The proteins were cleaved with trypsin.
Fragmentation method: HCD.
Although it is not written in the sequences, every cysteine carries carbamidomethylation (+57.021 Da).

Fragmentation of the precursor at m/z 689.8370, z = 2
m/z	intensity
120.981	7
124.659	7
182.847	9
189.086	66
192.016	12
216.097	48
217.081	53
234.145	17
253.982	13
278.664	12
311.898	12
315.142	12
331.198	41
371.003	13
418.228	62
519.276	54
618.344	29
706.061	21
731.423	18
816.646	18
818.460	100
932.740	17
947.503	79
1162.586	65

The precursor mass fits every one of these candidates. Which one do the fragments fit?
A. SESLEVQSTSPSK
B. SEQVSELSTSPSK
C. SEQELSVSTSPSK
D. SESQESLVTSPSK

It is D, SESQESLVTSPSK. How many b and y ions match? 6 for A, 6 for B, 6 for C and 10 for D.

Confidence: 0.99
Assignments:
818.460 → y(8)
947.503 → y(9)
189.086 → a(2)
1162.586 → y(11)
418.228 → y(4)
519.276 → y(5)
217.081 → b(2)
216.097 → SQ internal
331.198 → y(3)
618.344 → y(6)
731.423 → y(7)
234.145 → y(2)